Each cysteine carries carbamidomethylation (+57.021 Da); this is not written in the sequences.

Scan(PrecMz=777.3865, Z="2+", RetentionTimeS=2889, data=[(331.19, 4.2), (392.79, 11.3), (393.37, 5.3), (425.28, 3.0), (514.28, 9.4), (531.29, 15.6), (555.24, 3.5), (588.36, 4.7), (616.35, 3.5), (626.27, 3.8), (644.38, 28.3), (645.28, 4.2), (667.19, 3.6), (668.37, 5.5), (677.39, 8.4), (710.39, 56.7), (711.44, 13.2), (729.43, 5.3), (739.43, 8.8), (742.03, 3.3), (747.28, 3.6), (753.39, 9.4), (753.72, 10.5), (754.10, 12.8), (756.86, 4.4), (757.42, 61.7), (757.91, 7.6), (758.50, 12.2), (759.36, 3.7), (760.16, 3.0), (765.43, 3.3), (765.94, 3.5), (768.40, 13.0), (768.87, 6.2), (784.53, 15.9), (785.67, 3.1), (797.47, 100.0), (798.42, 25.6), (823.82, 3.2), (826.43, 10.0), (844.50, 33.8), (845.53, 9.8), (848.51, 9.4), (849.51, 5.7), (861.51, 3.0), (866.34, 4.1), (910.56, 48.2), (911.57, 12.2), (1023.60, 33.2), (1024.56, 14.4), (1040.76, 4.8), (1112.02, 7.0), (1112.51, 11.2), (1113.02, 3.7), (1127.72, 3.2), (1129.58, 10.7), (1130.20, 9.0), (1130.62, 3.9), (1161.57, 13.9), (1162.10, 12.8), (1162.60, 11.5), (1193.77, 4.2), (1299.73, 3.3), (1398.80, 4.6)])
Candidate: AECGLLLSPVSGDVH
Certainty: secure, 99%
Modified residues: only the fixed ones
Formula: C66H108N18O23S
Precursor error: +1.9 ppm
Share of listed intensity explained: 69%
Source protein: Microprocessor complex subunit DGCR8 (DGCR8, Q8WYQ5)
Taxon: Homo sapiens
Peptide ends: one end was not made by the enzyme
Order not fixed by the main ion series: G4-L5, P9-V10, G12-D13
Fragment annotation: 514.28 is y5 | 531.29 is b5 | 588.36 is y12-H2O++ | 616.35 is a6 | 626.27 is b6-H2O | 644.38 is b6 | 645.28 is b6 isotope | 668.37 is y13-H2O++ | 677.39 is y13++ | 710.39 is y7 | 711.44 is y7 isotope | 729.43 is a7 | 739.43 is b7-H2O | 742.03 is y14++ | 757.42 is b7 | 768.40 is precursor-H2O++ | 797.47 is y8 | 798.42 is y8 isotope | 826.43 is b8-H2O | 844.50 is b8 | 845.53 is b8 isotope | 910.56 is y9 | 911.57 is y9 isotope | 1023.60 is y10 | 1024.56 is y10 isotope | 1127.72 is b11 | 1193.77 is y12 | 1299.73 is b13 | 1398.80 is b14

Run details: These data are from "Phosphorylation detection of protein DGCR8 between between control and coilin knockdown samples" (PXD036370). organism=Homo sapiens. Sample conditions: material: DGCR8 protein gel band; genotype: control; extract: in-gel tryptic digest. For digestion, trypsin was used. Setup: Orbitrap Fusion, CID. Low-resolution MS/MS; allow 0.5 m/z on fragment masses.